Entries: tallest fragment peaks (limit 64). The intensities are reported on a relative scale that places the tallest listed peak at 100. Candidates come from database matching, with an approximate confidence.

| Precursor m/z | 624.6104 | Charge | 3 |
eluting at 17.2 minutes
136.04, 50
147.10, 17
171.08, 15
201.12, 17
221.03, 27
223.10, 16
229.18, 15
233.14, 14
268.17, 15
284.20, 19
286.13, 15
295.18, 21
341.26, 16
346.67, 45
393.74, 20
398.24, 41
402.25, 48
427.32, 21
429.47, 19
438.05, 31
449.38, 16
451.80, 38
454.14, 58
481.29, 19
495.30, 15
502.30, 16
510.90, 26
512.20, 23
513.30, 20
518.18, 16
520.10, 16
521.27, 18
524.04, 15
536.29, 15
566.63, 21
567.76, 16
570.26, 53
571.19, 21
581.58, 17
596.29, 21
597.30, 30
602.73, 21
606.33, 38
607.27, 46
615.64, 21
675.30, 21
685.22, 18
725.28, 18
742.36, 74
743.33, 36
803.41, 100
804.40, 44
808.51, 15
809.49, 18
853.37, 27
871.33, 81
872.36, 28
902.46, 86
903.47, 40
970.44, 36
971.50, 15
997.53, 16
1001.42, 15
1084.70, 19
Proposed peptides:
  SSHAEYQVVEGDGDGGHK: 0.99
PTMs: none | Share of listed intensity explained: 57% | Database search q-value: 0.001 | Protein match: Periaxin (Prx, O55103) | Organism: Mus musculus | Termini: one end was not made by the enzyme | Order not shown by the fragments: S1-H3, A4-E5
Fragment matches:
- y1, 147.10
- y2, 284.20
- y3, 341.26
- y3++, 171.08
- y4, 398.24
- y5, 513.30
- y6, 570.26
- y7, 685.22
- y8, 742.36
- y9, 871.33
- y10, 970.44
- y15+++, 521.27
- b5, 512.20
- b6, 675.30
- b7, 803.41
- b7++, 402.25
- b8, 902.46
- b8++, 451.80
- b9, 1001.42
- y8-NH3, 725.28
- y9-H2O, 853.37
- y9-H2O++, 427.32
- imm. Y, 136.04
- y6 M+1, 571.19
- y8 M+1, 743.33
- b7 M+1, 804.40
- y9 M+1, 872.36
- b8 M+1, 903.47
- y10 M+1, 971.50

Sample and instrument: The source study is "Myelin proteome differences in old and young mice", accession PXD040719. The sample was sourced from Mus musculus. Recorded for this sample: strain: C57BL/6J; material: sciatic nerve myelin fraction (pooled nerves); extract: myelin isolated by sucrose gradient ultracentrifugation. The sample was digested using trypsin. Tandem mass spectra were obtained on Orbitrap Fusion Lumos by means of HCD fragmentation. Low-resolution MS/MS; allow 0.5 m/z on fragment masses.